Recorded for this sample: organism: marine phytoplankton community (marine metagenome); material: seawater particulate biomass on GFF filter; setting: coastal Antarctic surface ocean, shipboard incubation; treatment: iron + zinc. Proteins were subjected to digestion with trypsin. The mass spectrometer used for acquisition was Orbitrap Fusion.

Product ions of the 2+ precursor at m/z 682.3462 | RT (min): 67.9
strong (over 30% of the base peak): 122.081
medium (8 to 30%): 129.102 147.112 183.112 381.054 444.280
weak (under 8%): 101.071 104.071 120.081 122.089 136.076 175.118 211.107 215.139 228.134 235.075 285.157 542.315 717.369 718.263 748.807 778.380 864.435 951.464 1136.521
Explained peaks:
147.112: y1
444.280: y4
717.369: y7
864.435: y8
951.464: y9
228.134: b2
285.157: b3
129.102: y1-H2O
211.107: b2-NH3
101.071: imm Q
120.081: imm F
Possible peptides:
- LNGQSFSDAPTVK (confidence 0.99)
Mods: none; Elemental formula: C59H94N16O21; Monoisotopic mass: 1362.6779 Da; Matched intensity: 35%; Bond coverage: 7 of 12; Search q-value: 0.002; Neutral mass: 1362.678 Da; Order not fixed by the main ion series: L1-N2, S7-A9, P10-V12